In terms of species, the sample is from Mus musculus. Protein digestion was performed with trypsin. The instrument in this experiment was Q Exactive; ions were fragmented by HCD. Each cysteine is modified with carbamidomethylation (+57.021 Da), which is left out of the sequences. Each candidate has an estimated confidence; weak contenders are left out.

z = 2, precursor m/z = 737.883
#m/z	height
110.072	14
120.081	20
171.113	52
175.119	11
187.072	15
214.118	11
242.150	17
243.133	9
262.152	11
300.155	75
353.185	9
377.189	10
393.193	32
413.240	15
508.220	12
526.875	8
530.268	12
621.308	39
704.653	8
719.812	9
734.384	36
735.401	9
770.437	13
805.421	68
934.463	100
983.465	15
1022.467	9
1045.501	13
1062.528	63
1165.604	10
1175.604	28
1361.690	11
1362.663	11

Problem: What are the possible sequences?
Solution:
1) IGELQEALLDMSR	99%

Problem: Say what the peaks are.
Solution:
  175.119 y1
  262.152 y2
  393.193 y3
  508.220 y4
  621.308 y5
  734.384 y6
  805.421 y7
  934.463 y8
  1062.528 y9
  1175.604 y10
  1361.690 y12
  171.113 b2
  300.155 b3
  413.240 b4
  1045.501 y9-NH3
  187.072 internal GE
  242.150 internal LQ
  243.133 internal EL

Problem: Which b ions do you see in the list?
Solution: b2, b3 and b4.

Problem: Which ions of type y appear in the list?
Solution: y1, y2, y3, y4, y5, y6, y7, y8, y9, y10 and y12.

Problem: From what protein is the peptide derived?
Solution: Lysosomal cobalamin transporter ABCD4 (Abcd4, O89016), residues 344 to 356.